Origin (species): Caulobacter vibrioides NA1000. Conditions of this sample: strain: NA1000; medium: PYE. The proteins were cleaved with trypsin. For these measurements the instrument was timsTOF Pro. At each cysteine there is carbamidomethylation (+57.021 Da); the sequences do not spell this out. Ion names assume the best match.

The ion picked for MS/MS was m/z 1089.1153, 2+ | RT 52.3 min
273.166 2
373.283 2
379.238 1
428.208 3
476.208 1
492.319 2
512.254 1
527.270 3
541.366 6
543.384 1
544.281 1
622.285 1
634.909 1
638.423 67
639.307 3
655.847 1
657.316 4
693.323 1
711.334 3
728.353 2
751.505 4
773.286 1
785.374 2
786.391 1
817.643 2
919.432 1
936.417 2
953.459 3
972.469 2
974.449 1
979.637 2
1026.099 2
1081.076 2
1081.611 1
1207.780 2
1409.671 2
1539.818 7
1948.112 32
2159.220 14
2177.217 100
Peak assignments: y3 373.283, y5 541.366, y6 638.423, y7 751.505, y19 1948.112, b4 428.208, b6 657.316, b7 728.353, b8 785.374, b15 1539.818, b6-H2O 639.307, b7-NH3 711.334, b10-H2O 953.459, b14-NH3 1409.671, prec 2177.217, int. PPALI 492.319
Peptide: QTPTTQAGSVDLNLIPPALIK
Confidence: probable, 90%
Also possible: nothing close
Calculated mass: 2176.2103 Da; Precursor error: +2.6 ppm; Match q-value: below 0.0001